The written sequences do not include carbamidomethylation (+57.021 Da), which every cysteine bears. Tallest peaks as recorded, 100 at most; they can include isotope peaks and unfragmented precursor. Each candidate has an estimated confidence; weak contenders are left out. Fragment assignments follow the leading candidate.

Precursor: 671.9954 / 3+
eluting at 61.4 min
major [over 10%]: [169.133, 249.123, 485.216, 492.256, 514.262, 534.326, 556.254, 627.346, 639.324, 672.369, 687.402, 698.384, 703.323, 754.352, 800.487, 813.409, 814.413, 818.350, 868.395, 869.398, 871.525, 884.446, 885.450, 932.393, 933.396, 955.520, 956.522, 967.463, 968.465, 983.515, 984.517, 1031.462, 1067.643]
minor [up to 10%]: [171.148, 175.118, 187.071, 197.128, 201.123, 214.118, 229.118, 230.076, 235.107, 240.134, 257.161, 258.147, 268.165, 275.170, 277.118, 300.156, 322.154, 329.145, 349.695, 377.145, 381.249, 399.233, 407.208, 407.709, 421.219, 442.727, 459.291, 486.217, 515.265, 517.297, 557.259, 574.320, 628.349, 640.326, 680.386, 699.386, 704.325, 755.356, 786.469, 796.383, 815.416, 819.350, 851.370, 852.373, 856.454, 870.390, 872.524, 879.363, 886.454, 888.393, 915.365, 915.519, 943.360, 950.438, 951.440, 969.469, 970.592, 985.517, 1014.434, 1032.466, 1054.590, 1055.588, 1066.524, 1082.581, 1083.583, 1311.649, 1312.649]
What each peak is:
| m/z | ion |
|---|---|
| 175.118 | y1 |
| 322.154 | y2 |
| 485.216 | y3 |
| 556.254 | y4 |
| 703.323 | y5 |
| 818.350 | y6 |
| 932.393 | y7 |
| 1031.462 | y8 |
| 399.233 | b3 |
| 514.262 | b4 |
| 627.346 | b5 |
| 983.515 | b9 |
| 492.256 | b9 2+ |
| 1082.581 | b10 |
| 1311.649 | b12 |
| 421.219 | y3-CH4SO |
| 639.324 | y5-CH4SO |
| 754.352 | y6-CH4SO |
| 868.395 | y7-CH4SO |
| 915.365 | y7-NH3 |
| 967.463 | y8-CH4SO |
| 1014.434 | y8-NH3 |
| 249.123 | b4-NH3 2+ |
| 955.520 | a9 |
| 1054.590 | a10 |
| 300.156 | internal DAI |
| 329.145 | internal VND |
| 377.145 | internal NDF |
| 486.217 | y3 iso1 |
| 515.265 | b4 iso1 |
| 557.259 | y4 iso1 |
| 628.349 | b5 iso1 |
| 640.326 | y5-CH4SO iso1 |
| 704.325 | y5 iso1 |
| 755.356 | y6-CH4SO iso1 |
| 819.350 | y6 iso1 |
| 869.398 | y7-CH4SO iso1 |
| 933.396 | y7 iso1 |
| 956.522 | a9 iso1 |
| 968.465 | y8-CH4SO iso1 |
| 969.469 | y8-CH4SO iso2 |
| 984.517 | b9 iso1 |
| 985.517 | b9 iso2 |
| 1032.466 | y8 iso1 |
| 1055.588 | a10 iso1 |
| 1083.583 | b10 iso1 |
| 1312.649 | b12 iso1 |
Best hit: RLEDLGDAIVNDFAYM[Oxidation]R
Probability: 0.99
Molecular formula: C87H136N24O29S
Calculated monoisotopic mass: 2012.9626 Da
Bond coverage: 11 of 16
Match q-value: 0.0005
Precursor neutral mass: 2012.964 Da
Order not fixed by the main ion series: R1-E3, G6-I9

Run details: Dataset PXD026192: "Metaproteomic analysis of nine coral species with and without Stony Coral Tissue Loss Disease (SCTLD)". Coral skeleton with tissue was lysed in 5% SDS by brushing and tip sonication, then reduced (DTT), alkylated (CAA) and trypsin-digested on micro S-traps; label-free bottom-up LC-MS/MS on an Orbitrap Fusion Lumos. Conditions of this sample: organism: Meandrina meandrites; material: coral nubbin (tissue with skeleton). Digestion was done with trypsin. Recorded on Orbitrap Fusion Lumos.